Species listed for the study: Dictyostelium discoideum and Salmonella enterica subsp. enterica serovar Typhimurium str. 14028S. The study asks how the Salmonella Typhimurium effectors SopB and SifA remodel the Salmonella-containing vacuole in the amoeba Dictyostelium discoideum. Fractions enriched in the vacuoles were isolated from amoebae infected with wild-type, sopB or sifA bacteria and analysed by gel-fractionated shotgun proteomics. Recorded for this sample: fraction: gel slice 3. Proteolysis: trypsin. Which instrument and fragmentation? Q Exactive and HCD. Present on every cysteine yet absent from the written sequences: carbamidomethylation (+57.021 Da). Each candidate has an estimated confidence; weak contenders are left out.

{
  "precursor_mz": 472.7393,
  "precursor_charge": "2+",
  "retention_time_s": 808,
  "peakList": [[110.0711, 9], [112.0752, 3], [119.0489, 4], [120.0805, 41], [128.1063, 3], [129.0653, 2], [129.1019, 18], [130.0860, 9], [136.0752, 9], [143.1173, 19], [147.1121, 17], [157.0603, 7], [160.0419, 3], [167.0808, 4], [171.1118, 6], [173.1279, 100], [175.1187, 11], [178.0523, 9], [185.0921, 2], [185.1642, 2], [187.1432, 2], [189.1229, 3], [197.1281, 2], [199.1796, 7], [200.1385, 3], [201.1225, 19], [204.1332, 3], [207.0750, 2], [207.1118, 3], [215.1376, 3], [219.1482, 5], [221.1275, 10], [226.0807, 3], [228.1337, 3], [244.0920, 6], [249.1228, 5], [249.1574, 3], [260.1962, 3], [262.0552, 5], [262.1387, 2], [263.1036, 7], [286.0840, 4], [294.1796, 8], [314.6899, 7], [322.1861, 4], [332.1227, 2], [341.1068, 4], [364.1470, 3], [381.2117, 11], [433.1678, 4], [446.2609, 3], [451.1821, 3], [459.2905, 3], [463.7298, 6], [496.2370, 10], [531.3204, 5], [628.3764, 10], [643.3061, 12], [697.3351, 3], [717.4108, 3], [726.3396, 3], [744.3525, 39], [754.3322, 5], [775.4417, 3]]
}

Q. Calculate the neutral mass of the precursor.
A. 943.464 Da [(m/z − 1.00728) × 2].

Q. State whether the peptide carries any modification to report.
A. No, none to report.

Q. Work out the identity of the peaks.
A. 173.13 -> a2, 120.08 -> imm. F, 744.35 -> y6, 201.12 -> b2, 129.10 -> y1-H2O, 147.11 -> y1, 643.31 -> y5, 381.21 -> y3, 496.24 -> y4, 221.13 -> internal-TF-CO, 130.09 -> y1-NH3, 294.18 -> y2, 263.10 -> internal-FD, 463.73 -> parent-H2O++, 249.12 -> internal-TF, 215.14 -> internal-LT, 364.15 -> internal-TFD, 451.18 -> internal-TFDS, 726.34 -> y6-H2O, 197.13 -> internal-LT-H2O, 187.14 -> internal-LT-CO

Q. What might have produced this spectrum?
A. SLTFDSFK 99%

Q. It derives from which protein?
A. Uncharacterized protein (DDB_G0290359, Q54GC3, Dictyostelium discoideum), residues 841 to 848.